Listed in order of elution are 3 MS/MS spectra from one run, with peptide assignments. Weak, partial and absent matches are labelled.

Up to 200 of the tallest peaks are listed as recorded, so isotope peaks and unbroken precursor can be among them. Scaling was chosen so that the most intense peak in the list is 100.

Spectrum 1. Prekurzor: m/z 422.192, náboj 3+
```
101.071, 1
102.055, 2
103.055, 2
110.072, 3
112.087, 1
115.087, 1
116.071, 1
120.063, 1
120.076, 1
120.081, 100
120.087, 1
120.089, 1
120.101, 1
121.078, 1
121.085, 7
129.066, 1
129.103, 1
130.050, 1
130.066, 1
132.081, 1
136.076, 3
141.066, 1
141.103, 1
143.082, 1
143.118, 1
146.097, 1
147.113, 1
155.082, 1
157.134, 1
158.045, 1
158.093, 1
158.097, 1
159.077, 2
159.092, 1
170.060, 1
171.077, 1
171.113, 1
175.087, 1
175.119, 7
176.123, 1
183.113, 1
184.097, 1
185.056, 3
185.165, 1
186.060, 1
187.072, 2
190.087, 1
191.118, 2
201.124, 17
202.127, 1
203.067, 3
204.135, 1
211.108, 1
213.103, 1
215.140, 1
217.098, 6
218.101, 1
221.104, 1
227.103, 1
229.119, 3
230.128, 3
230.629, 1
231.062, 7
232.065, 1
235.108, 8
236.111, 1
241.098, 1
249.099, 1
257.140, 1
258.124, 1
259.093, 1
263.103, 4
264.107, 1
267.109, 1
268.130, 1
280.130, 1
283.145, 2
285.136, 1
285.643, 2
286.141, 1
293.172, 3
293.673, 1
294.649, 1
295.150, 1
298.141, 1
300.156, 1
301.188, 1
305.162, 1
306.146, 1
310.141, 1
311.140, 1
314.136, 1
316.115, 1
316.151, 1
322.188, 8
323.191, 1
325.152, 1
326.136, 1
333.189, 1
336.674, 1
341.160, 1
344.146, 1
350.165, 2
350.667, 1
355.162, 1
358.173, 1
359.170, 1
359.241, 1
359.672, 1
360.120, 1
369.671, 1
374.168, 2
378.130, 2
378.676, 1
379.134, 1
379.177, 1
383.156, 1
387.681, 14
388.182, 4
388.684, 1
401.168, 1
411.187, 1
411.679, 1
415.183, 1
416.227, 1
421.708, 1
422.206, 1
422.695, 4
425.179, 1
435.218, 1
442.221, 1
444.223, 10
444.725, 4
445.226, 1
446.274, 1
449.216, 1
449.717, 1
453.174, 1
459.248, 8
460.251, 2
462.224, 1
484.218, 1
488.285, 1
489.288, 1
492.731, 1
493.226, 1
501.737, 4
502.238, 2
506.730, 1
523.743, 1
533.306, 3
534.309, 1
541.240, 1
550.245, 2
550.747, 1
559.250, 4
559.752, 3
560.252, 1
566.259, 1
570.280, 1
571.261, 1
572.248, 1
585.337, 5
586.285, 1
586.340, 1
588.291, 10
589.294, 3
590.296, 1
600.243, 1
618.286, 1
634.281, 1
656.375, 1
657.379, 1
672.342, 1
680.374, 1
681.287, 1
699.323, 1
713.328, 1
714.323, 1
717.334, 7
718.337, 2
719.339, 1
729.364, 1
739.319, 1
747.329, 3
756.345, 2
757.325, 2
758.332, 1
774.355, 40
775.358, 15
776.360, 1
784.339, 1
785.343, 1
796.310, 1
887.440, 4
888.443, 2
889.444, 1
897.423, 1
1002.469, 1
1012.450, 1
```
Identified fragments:
| m/z | ion |
|---|---|
| 120.081 | imm F |
| 774.355 | y6 |
| 201.124 | internal-DL-CO |
| 775.358 | y6 13C |
| 387.681 | y6^2+ |
| 588.291 | y4 |
| 444.223 | y7^2+ |
| 459.248 | y3 |
| 235.108 | a2 |
| 322.188 | y2 |
| 717.334 | y5 |
| 175.119 | y1 |
| 231.062 | internal-N(deam)D |
| 388.182 | y6^2+ 13C |
| 559.250 | y9^2+ |
| 887.440 | y7 |
| 263.103 | b2 |
| 444.725 | y7^2+ 13C |
| 501.737 | y8^2+ |
| 110.072 | imm H |
| 203.067 | internal-N(deam)D-CO |
| 559.752 | y9^2+ 13C |
| 229.119 | internal-DL |
| 589.294 | y4 13C |
| 230.128 | y3^2+ |
| 187.072 | internal-GE |
| 756.345 | y6-H2O |
| 378.130 | b3 |
| 718.337 | y5 13C |
| 102.055 | imm E |
| 350.165 | y5-H2O^2+ |
| 159.077 | internal-GE-CO |
| 502.238 | y8^2+ 13C |
| 550.245 | y9-H2O^2+ |
| 888.443 | y7 13C |
| 757.325 | y6-NH3 |
| 285.643 | y4-H2O^2+ |
| 460.251 | y3 13C |
| 294.649 | y4^2+ |
| 776.360 | y6 13C2 |
| 171.113 | internal-LG |
| 378.676 | y6-H2O^2+ |
| 359.170 | y5^2+ |
| 570.280 | y4-H2O |
| 344.146 | internal-N(deam)DL |
| 550.747 | y9-H2O^2+ 13C |
| 202.127 | internal-DL-CO 13C |
| 350.667 | y5-H2O^2+ 13C |
| 453.174 | internal-GEEH |
| 435.218 | y7-H2O^2+ |
| 401.168 | internal-N(deam)DLG |
| 286.141 | internal-DLG |
| 143.118 | internal-LG-CO |
| 236.111 | a2 13C |
| 323.191 | y2 13C |
| 699.323 | y5-H2O |
| 492.731 | y8-H2O^2+ |
| 442.221 | y3-NH3 |
| 300.156 | internal-LGE |
| 758.332 | y6-NH3 13C |
| 112.087 | imm R-NH3 |
| 388.684 | y6^2+ 13C2 |
| 230.629 | y3^2+ 13C |
| 571.261 | y4-NH3 |
| 249.099 | internal-EH-H2O |
| 267.109 | internal-EH |
| 493.226 | y8-NH3^2+ |
| 359.672 | y5^2+ 13C |
| 176.123 | y1 13C |
| 305.162 | y2-NH3 |
| 158.093 | y1-NH3 |
| 379.177 | y6-H2O^2+ 13C |
| 264.107 | b2 13C |
| 445.226 | y7^2+ 13C2 |
| 232.065 | internal-N(deam)D 13C |
| 316.115 | internal-GEE |
| 719.339 | y5 13C2 |
| 259.093 | internal-EE |
| 285.136 | internal-HF |
| 257.140 | internal-HF-CO |
| 415.183 | internal-DLGE |
| 590.296 | y4 13C2 |
| 379.134 | b3 13C |
| 295.150 | y4^2+ 13C |
| 560.252 | y9^2+ 13C2 |
| 889.444 | y7 13C2 |
| 1002.469 | y8 |
| 360.120 | b3-H2O |
Proposed peptide: FN(deam)DLGEEHFR, 99%
Formula: C56H77N15O19 | Calculated monoisotopic mass: 1263.5520 Da | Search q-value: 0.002 | Precursor neutral mass: 1263.554 Da | Order not fixed by the main ion series: none

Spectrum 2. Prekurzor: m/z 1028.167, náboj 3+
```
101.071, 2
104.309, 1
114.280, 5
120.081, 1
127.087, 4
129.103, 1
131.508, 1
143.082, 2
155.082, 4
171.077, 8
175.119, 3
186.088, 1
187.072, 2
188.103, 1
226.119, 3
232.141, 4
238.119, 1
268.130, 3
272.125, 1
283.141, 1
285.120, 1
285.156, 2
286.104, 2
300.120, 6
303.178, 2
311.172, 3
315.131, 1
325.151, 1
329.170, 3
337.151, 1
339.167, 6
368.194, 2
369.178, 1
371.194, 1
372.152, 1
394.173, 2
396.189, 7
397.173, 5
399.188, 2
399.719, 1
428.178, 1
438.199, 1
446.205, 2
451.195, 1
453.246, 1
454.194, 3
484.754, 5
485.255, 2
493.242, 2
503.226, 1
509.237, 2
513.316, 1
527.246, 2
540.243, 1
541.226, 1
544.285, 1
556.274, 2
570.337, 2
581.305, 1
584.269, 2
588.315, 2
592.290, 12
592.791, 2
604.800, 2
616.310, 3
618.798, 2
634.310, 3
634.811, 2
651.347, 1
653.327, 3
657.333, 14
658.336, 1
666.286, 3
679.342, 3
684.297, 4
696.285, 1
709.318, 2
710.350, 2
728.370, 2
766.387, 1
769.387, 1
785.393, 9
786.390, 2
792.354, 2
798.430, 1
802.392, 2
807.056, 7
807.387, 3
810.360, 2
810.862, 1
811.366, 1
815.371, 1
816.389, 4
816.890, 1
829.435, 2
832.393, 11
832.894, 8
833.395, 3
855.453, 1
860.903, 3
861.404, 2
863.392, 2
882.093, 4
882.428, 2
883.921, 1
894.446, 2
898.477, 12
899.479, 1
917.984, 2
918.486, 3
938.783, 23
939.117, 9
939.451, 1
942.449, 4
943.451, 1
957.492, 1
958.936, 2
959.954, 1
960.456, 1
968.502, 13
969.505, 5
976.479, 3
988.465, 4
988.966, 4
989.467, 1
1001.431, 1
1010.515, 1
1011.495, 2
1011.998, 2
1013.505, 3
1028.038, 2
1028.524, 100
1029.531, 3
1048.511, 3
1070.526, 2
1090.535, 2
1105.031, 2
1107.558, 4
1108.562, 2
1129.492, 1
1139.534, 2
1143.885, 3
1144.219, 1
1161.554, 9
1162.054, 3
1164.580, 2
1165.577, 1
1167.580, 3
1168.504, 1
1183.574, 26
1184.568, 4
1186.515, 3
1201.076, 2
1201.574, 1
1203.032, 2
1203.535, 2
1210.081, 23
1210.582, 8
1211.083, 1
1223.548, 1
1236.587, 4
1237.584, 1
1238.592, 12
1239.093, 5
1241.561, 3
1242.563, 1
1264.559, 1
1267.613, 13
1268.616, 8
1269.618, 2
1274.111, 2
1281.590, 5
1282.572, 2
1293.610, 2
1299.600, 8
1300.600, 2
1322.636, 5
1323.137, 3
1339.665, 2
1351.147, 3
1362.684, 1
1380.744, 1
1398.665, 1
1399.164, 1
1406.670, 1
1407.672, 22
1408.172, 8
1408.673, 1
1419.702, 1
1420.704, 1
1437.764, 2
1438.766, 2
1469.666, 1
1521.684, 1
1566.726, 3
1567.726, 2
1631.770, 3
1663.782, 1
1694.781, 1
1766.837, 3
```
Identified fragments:
| m/z | ion |
|---|---|
| 1267.613 | y13 |
| 968.502 | y10 |
| 832.393 | y17^2+ |
| 832.894 | y17^2+ 13C |
| 1268.616 | y13 13C |
| 484.754 | y10^2+ |
| 969.505 | y10 13C |
| 155.082 | b2 |
| 988.465 | y21^2+ |
| 127.087 | a2 |
| 1107.558 | b12 |
| 988.966 | y21^2+ 13C |
| 634.310 | y13^2+ |
| 833.395 | y17^2+ 13C2 |
| 175.119 | y1 |
| 860.903 | y18^2+ |
| 1566.726 | y16 |
| 570.337 | y6 |
| 101.071 | imm Q |
| 1269.618 | y13 13C2 |
| 861.404 | y18^2+ 13C |
| 634.811 | y13^2+ 13C |
| 485.255 | y10^2+ 13C |
| 303.178 | y3 |
| 1567.726 | y16 13C |
| 1164.580 | b13 |
| 1108.562 | b12 13C |
| 1090.535 | b12-NH3 |
| 894.446 | b9 |
| 1419.702 | b16 |
| 283.141 | b3 |
| 960.456 | y20^2+ 13C |
| 959.954 | y20^2+ |
| 581.305 | b6 |
| 989.467 | y21^2+ 13C2 |
| 1362.684 | b15 |
| 1420.704 | b16 13C |
| 399.719 | y8^2+ |
| 1663.782 | y17 |
| 513.316 | y5 |
| 1165.577 | b13 13C |
| 453.246 | b5 |
| 798.430 | y8 |
| 855.453 | y9 |
| 766.387 | b8 |
Proposed peptide: GPQGLQGQQGGVGPTGPP(ox)GEP(ox)GEP(ox)GPMGPIGAR, 30% or GPQGLQGQQGGVGPTGPP(ox)GEP(ox)GEPGPM(ox)GPIGAR, 5%
Precursor neutral mass: 3081.479 Da

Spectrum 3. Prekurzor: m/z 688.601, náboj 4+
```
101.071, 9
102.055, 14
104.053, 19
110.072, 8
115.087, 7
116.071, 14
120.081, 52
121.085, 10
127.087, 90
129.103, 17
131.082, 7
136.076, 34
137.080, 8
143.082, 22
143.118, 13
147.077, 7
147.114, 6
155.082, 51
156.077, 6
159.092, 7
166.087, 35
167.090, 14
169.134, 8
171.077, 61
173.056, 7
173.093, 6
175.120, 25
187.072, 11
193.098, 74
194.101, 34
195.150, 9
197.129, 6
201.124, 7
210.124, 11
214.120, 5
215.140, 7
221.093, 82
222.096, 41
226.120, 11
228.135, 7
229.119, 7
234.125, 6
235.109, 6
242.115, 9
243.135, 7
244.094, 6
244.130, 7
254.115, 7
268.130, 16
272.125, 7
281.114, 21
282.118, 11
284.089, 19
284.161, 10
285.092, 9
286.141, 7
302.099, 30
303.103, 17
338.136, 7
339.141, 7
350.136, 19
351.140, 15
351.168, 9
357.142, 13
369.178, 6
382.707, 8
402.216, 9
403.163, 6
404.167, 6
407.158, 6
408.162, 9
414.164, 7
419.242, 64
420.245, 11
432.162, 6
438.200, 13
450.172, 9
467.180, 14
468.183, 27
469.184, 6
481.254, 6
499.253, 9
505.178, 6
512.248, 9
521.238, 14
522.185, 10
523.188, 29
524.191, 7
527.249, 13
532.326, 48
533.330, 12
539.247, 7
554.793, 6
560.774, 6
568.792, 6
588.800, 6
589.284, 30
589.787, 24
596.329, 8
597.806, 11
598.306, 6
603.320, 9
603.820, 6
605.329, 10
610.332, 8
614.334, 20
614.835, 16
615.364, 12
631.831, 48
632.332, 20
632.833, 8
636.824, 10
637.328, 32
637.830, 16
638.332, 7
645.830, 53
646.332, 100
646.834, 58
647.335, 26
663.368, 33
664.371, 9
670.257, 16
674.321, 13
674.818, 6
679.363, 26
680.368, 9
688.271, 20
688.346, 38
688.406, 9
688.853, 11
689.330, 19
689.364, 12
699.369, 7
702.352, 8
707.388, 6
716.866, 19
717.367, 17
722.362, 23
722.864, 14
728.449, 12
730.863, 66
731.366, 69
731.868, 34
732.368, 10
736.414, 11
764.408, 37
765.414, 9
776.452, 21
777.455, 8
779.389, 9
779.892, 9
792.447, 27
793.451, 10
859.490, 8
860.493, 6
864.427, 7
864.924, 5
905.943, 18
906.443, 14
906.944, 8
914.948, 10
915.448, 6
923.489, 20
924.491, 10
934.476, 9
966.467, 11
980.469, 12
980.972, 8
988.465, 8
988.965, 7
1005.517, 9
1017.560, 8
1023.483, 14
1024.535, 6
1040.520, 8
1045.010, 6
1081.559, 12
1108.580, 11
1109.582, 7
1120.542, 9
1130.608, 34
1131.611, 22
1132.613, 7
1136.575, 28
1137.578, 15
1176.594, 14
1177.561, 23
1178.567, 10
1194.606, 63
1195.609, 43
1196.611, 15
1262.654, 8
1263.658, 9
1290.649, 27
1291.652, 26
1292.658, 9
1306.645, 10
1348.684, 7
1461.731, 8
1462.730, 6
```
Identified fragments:
| m/z | ion |
|---|---|
| 646.332 | y11^2+ |
| 127.087 | a2 |
| 731.366 | y13^2+ |
| 730.863 | b16^2+ |
| 419.242 | y3 |
| 1194.606 | y10 |
| 171.077 | internal-P(ox)G |
| 646.834 | y11^2+ 13C |
| 645.830 | b14^2+ |
| 120.081 | imm F |
| 155.082 | b2 |
| 532.326 | y4 |
| 1195.609 | y10 13C |
| 764.408 | b8 |
| 731.868 | y13^2+ 13C |
| 1130.608 | y10-CH4SO |
| 663.368 | y5 |
| 637.328 | y11-H2O^2+ |
| 589.284 | b13^2+ |
| 1290.649 | b14 |
| 647.335 | y11^2+ 13C2 |
| 1291.652 | b14 13C |
| 175.120 | y1 |
| 589.787 | b13^2+ 13C |
| 722.362 | y13-H2O^2+ |
| 1177.561 | b13 |
| 143.082 | internal-P(ox)G-CO |
| 1131.611 | y10-CH4SO 13C |
| 776.452 | y6 |
| 923.489 | y7 |
| 614.334 | y11-CH4SO^2+ |
| 104.053 | imm M |
| 905.943 | b20-H2O^2+ |
| 268.130 | b3 |
| 614.835 | y11-CH4SO^2+ 13C |
| 637.830 | y11-H2O^2+ 13C |
| 1196.611 | y10 13C2 |
| 722.864 | y13-H2O^2+ 13C |
| 1176.594 | y10-H2O |
| 906.443 | b20-H2O^2+ 13C |
| 357.142 | internal-P(ox)GAD |
| 438.200 | internal-P(ox)GPP(ox)G |
| 527.249 | internal-P(ox)GADGL |
| 1081.559 | y9 |
| 533.330 | y4 13C |
| 736.414 | a8 |
| 187.072 | internal-AD |
| 210.124 | y3^2+ |
| 420.245 | y3 13C |
| 597.806 | y10^2+ |
| 914.948 | b20^2+ |
| 284.161 | internal-P(ox)GL |
| 121.085 | imm F 13C |
| 636.824 | b14-H2O^2+ |
| 732.368 | y13^2+ 13C2 |
| 1178.567 | b13 13C |
| 924.491 | y7 13C |
| 402.216 | y3-NH3 |
| 779.389 | b17^2+ |
| 242.115 | internal-P(ox)GA |
| 934.476 | b10 |
| 1120.542 | b12 |
| 664.371 | y5 13C |
| 1005.517 | b11 |
| 765.414 | b8 13C |
| 1263.658 | a14 13C |
| 1292.658 | b14 13C2 |
| 779.892 | b17^2+ 13C |
| 610.332 | internal-P(ox)GRP(ox)GL |
| 1461.731 | y13 |
| 1262.654 | a14 |
| 382.707 | b8^2+ |
| 988.465 | b21^2+ |
| 859.490 | y7-CH4SO |
| 777.455 | y6 13C |
| 906.944 | b20-H2O^2+ 13C2 |
| 1017.560 | y9-CH4SO |
| 702.352 | b15^2+ |
| 414.164 | internal-P(ox)GADG |
| 638.332 | y11-H2O^2+ 13C2 |
| 539.247 | internal-P(ox)GPP(ox)GT |
| 864.427 | b19^2+ |
| 1348.684 | y12 |
| 272.125 | internal-P(ox)GT |
| 1132.613 | y10-CH4SO 13C2 |
| 254.115 | internal-P(ox)GT-H2O |
| 988.965 | b21^2+ 13C |
| 699.369 | y13-CH4SO^2+ |
| 286.141 | internal-DGL |
| 173.056 | internal-DG |
| 369.178 | internal-PP(ox)GT |
| 860.493 | y7-CH4SO 13C |
| 1462.730 | y13 13C |
| 481.254 | b5 |
| 915.448 | b20^2+ 13C |
| 1024.535 | y8 |
| 598.306 | y10^2+ 13C |
| 244.094 | internal-GAD |
| 588.800 | y10-H2O^2+ |
| 560.774 | b12^2+ |
| 1045.010 | b22^2+ |
| 864.924 | b19^2+ 13C |
Proposed peptide: GPP(ox)GRP(ox)GLP(ox)GADGLP(ox)GPP(ox)GTM(ox)LMLPFR, 65%
Precursor neutral mass: 2750.375 Da

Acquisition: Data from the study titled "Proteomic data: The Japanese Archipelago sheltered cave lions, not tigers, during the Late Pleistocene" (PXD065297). Large felid subfossils from the Japanese Archipelago, long assumed to be tigers, were examined by ancient DNA, palaeoproteomics and radiocarbon dating to resolve their identity. Palaeoproteomics checked ancient bone peptides for lion- or tiger-diagnostic variants, using reference proteomes generated from bones of a modern museum lion and tiger; these runs are the modern reference specimens. Proteins were proteolysed with trypsin. Fragment spectra were generated by HCD and measured on Orbitrap Exploris 480.